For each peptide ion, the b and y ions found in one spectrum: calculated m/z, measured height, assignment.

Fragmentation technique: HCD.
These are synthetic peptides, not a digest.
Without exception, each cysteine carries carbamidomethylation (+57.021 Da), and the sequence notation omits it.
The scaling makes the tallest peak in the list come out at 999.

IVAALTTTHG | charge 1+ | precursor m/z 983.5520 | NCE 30
213.098 999 y2
213.160 100 b2
284.197 370 b3
314.146 599 y3
355.234 759 b4
415.194 559 y4
468.318 360 b5
516.241 819 y5
569.366 200 b6
629.325 400 y6
670.413 110 b7
700.362 220 y7
771.400 320 y8
908.520 160 b9

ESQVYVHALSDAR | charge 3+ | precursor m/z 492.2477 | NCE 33
175.119 100 y1
217.082 30 b2
246.156 999 y2
345.140 30 b3
361.183 40 y3
385.201 879 y7²⁺
434.735 210 y8²⁺
448.215 190 y4
516.267 350 y9²⁺
561.299 290 y5
565.801 200 y10²⁺
629.831 20 y11²⁺
632.336 669 y6
673.347 30 y12²⁺
769.395 410 y7
868.464 100 y8
1031.527 60 y9

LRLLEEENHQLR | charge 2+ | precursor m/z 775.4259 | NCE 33
175.119 999 y1
270.192 354 b2
288.203 193 y2
383.277 64 b3
416.262 193 y3
496.361 97 b4
553.320 258 y4
567.799 226 b9²⁺
584.291 64 y9²⁺
625.403 419 b5
631.828 741 b10²⁺
640.833 161 y10²⁺
667.363 451 y5
688.370 290 b11²⁺
718.884 644 y11²⁺
754.446 161 b6
796.406 387 y6
883.488 322 b7
925.449 483 y7
997.531 322 b8
1054.491 354 y8
1134.590 226 b9
1167.575 322 y9
1262.649 161 b10
1280.659 644 y10
1375.733 193 b11
1436.760 64 y11

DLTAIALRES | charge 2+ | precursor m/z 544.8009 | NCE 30
106.050 70 y1
229.118 410 b2
235.092 10 y2
330.166 240 b3
344.703 70 y6²⁺
391.194 150 y3
401.203 190 b4
430.745 20 y8²⁺
504.278 320 y4
514.287 60 b5
575.315 999 y5
585.324 40 b6
688.399 779 y6
759.436 569 y7
854.509 60 b8
860.484 539 y8
983.552 20 b9

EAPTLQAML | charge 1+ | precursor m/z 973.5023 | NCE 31
201.087 192 b2
263.142 243 y2
399.187 307 b4
462.238 410 y4
512.271 500 b5
640.330 577 b6
711.367 999 b7
773.423 807 y7
842.408 205 b8

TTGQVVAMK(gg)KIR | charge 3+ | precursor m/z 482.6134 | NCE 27
203.103 130 b2
288.203 20 y2
329.722 10 y4²⁺
395.242 10 y5²⁺
430.760 50 y6²⁺
480.295 120 y7²⁺
487.251 10 b5
529.829 140 y8²⁺
586.320 10 b6
593.858 70 y9²⁺
622.369 999 y10²⁺
658.436 40 y4
672.893 290 y11²⁺
789.476 60 y5
860.513 110 y6
959.582 70 y7
1058.650 30 y8

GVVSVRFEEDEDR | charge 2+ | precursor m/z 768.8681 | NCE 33
157.097 130 b2
175.119 999 y1
256.166 110 b3
290.146 679 y2
343.198 80 b4
419.188 809 y3
534.215 200 y4
597.773 70 y9²⁺
598.367 100 b6
641.289 30 y10²⁺
663.258 170 y5
690.823 20 y11²⁺
792.301 100 y6
874.478 160 b8
939.369 280 y7
1003.521 160 b9
1118.548 809 b10
1247.590 320 b11
1362.617 480 b12
1380.639 100 y11

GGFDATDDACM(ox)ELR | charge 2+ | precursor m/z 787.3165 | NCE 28
175.119 280 y1
262.119 200 b3
288.203 180 y2
377.146 350 b4
417.246 120 y3
448.183 160 b5
513.205 20 y8²⁺
549.230 90 b6
563.729 60 y9²⁺
564.281 130 y4
599.247 20 y10²⁺
664.257 20 b7
724.312 280 y5
795.349 370 y6
850.321 20 b9
910.376 440 y7
1025.403 799 y8
1126.450 999 y9
1197.487 400 y10
1312.514 220 y11

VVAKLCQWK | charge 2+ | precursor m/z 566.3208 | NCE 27
147.113 130 y1
199.144 430 b2
270.181 100 b3
333.192 110 y2
398.276 40 b4
431.734 150 y6²⁺
461.251 40 y3
467.252 999 y7²⁺
493.268 30 b8²⁺
511.360 90 b5
516.787 440 y8²⁺
621.281 210 y4
671.391 30 b6
734.365 450 y5
799.449 100 b7
862.460 230 y6
933.497 889 y7
985.529 70 b8
1032.566 50 y8

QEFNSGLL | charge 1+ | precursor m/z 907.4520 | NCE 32
245.186 150 y2
258.108 999 b2
389.239 60 y4
405.177 589 b3
519.220 190 b4
650.351 70 y6
663.273 130 b6
776.357 150 b7

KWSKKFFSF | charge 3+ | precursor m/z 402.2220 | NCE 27
166.086 999 y1
253.118 200 y2
315.182 30 b2
402.214 290 b3
403.240 40 b6²⁺
445.742 40 y7²⁺
476.774 100 b7²⁺
520.290 300 b8²⁺
538.782 150 y8²⁺
658.404 10 b5
675.350 40 y5
805.472 20 b6
890.477 10 y7

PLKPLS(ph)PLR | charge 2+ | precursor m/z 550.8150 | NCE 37
175.119 460 y1
211.144 739 b2
288.203 160 y2
339.239 240 b3
381.699 250 y6²⁺
385.256 999 y3
445.747 230 y7²⁺
552.254 140 y4
762.391 819 y6
890.486 150 y7
1003.570 60 y8